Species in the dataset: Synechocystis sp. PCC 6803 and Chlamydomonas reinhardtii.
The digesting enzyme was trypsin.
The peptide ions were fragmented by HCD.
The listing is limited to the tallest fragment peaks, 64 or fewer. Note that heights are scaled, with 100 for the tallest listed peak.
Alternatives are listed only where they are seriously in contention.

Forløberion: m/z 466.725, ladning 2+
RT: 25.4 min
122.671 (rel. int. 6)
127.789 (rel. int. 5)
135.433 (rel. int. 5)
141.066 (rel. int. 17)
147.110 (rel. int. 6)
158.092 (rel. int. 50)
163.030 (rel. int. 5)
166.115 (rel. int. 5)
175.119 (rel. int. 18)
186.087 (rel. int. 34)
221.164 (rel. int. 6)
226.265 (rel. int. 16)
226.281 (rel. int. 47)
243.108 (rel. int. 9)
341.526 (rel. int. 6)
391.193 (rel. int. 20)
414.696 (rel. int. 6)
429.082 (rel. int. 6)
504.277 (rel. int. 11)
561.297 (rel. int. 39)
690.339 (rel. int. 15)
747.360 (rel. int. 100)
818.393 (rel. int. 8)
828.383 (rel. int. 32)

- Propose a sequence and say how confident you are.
    NAGEGITDR (prob. 0.99)

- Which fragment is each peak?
  158.092 [a2], 175.119 [y1], 186.087 [b2], 243.108 [b3], 391.193 [y3], 504.277 [y4], 561.297 [y5], 690.339 [y6], 747.360 [y7], 818.393 [y8]

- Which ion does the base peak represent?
  What appears at m/z 747.360 is y7, namely the last 7 residues (GEGITDR), charge 1+.

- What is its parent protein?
  Methyltransferase (CHLRE_12g500500v5, A0A2K3D3B1, Chlamydomonas reinhardtii), residues 84 to 92.

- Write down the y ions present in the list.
  y1, y3, y4, y5, y6, y7 and y8.